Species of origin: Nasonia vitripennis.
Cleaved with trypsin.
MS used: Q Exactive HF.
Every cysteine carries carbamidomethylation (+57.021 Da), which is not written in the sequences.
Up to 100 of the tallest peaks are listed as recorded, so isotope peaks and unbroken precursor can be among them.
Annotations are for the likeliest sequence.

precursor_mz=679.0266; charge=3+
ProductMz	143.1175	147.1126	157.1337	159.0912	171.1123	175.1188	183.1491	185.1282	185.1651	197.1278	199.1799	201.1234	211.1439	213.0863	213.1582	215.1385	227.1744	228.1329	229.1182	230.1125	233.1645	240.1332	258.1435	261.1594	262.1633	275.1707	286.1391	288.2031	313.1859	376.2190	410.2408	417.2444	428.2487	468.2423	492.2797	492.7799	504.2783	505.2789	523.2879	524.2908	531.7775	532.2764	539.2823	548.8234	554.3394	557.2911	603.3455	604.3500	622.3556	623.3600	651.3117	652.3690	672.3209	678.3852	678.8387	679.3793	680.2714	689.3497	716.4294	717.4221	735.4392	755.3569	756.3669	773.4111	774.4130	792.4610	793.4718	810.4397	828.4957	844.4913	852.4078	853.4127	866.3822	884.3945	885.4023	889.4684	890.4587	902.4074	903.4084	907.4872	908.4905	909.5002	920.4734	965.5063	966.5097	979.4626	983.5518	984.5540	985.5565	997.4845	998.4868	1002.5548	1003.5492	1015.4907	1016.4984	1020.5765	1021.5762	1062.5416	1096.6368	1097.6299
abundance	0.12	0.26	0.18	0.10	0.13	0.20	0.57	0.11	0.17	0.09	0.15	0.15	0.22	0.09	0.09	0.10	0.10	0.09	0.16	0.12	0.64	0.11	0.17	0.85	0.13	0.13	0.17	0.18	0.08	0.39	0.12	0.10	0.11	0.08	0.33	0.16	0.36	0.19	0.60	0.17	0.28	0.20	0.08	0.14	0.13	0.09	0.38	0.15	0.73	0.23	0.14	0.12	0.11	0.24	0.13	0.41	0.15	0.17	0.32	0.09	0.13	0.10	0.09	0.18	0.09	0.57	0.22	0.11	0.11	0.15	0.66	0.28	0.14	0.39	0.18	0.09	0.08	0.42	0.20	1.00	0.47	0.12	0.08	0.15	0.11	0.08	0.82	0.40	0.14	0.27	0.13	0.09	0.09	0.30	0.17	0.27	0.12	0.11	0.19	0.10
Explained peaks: 147.1126 y1 +K | 275.1707 y2 +Q | 376.2190 y3 +T | 523.2879 y4 +F | 622.3556 y5 +V | 735.4392 y6 +I | 792.4610 y7 +G | 907.4872 y8 +D | 1020.5765 y9 +I | 171.1123 b2 +LG | 228.1329 b3 +G | 428.2487 b5 +TV | 557.2911 b6 +E | 672.3209 b7 +D | 902.4074 b9 +TE | 1015.4907 b10 +L | 258.1435 y2-NH3 | 505.2789 y4-H2O | 717.4221 y6-H2O | 889.4684 y8-H2O | 890.4587 y8-NH3 | 1002.5548 y9-H2O | 410.2408 b5-H2O | 539.2823 b6-H2O | 755.3569 b8-H2O | 884.3945 b9-H2O | 997.4845 b10-H2O | 143.1175 a2 | 286.1391 int. IDG | 524.2908 y4 isotope | 623.3600 y5 isotope | 756.3669 b8-H2O isotope | 885.4023 b9-H2O isotope | 903.4084 b9 isotope | 908.4905 y8 isotope | 909.5002 y8 2nd isotope | 998.4868 b10-H2O isotope | 1003.5492 y9-H2O isotope | 1016.4984 b10 isotope | 1021.5762 y9 isotope
Candidate peptides: {"LGGTVEDTELIDGIVFTQK": "99%"}
Mods: none | Elemental formula: C90H147N21O32 | Theoretical neutral mass: 2034.0521 Da | Matched intensity: 42% | Cleavages seen: 15 of 18 | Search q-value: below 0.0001 | Taxon: Nasonia vitripennis | Order not fixed by the main ion series: L1-G2, T4-V5, T8-E9